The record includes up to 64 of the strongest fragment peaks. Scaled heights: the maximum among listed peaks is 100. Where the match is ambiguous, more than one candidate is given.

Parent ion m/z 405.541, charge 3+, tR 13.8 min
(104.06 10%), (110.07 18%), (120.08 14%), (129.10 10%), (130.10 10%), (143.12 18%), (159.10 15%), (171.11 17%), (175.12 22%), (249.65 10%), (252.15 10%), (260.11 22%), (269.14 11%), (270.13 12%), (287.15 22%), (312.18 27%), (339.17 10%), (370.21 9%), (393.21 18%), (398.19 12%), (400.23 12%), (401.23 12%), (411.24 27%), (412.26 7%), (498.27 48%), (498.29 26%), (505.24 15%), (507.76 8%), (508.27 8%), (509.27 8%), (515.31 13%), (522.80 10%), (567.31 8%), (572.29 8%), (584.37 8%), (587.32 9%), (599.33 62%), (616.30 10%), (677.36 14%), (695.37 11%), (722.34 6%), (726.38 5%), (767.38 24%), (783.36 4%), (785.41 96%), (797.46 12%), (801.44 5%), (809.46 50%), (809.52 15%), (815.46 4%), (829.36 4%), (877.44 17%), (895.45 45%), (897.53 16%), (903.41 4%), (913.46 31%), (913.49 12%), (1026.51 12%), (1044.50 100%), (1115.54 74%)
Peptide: VAMQWTSVHR [very strong]
Mods: none | Molecular formula: C53H83N17O14S | Cleavages seen: 9 of 9 | Precursor neutral mass: 1213.601 Da
Ions assigned: 1044.50: y8, 785.41: y6, 1115.54: y9, 599.33: y5, 498.27: y4, 895.45: y7-H2O, 913.46: y7, 411.24: y3, 312.18: y2, 767.38: y6-H2O, 175.12: y1, 393.21: y6^2+, 143.12: a2, 171.11: b2, 1026.51: y8-H2O, 616.30: b5, 249.65: y4^2+

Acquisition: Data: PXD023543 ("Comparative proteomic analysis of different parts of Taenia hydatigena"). Sample from Taenia hydatigena. Proteins were proteolysed with trypsin. MS/MS acquired on TripleTOF 5600.